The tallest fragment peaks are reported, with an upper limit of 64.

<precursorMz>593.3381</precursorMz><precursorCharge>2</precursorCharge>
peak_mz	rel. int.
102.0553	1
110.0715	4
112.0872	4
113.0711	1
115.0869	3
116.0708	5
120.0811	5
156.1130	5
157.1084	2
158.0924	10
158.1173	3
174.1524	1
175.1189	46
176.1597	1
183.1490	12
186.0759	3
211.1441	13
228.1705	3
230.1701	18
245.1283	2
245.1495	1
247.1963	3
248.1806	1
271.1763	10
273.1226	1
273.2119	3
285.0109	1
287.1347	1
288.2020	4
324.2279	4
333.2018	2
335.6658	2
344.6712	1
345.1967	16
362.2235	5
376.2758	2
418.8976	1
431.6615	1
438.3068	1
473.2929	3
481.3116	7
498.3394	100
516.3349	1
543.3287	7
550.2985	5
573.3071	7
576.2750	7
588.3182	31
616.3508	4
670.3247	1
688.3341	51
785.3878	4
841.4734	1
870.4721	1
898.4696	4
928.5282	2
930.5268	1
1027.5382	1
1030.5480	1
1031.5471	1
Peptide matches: {"(+229.16)-DK(+100.02)DPILR": "fairly high"}
Error: +1.1 ppm
Explained intensity: 71%
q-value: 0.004
Protein match: 26S proteasome non-ATPase regulatory subunit 1 (Psmd1, Q3TXS7)
Protein positions: 573-579
Species: Mus musculus
Observed mass: 1184.662 Da
Interpreted peaks: 498.3394: y4, 688.3341: b3, 175.1189: y1, 230.1701: whole tag, 345.1967: b1, 211.1441: PI internal, 183.1490: PI-CO internal, 271.1763: y2-NH3, 158.0924: y1-NH3, 573.3071: b2, 481.3116: y4-NH3, 288.2020: y2, 898.4696: b5, 324.2279: PIL internal, 785.3878: b4, 112.0872: R-NH3 immonium, 157.1084: y1-H2O, 670.3247: b3-H2O, 841.4734: y6, 870.4721: a5

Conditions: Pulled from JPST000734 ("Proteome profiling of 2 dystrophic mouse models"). Sample: Mus musculus. Conditions of this sample: strain: C57BL/6 background; material: tibialis anterior muscle; health: mixed: healthy and Duchenne muscular dystrophy models; time: 16 weeks of age; multiplexed genotypes: wild type, mdx, mdx52 (3 mice each); fraction: IEF fraction 12. Peptides were produced with trypsin as the protease. Run on Q Exactive, fragmented with HCD.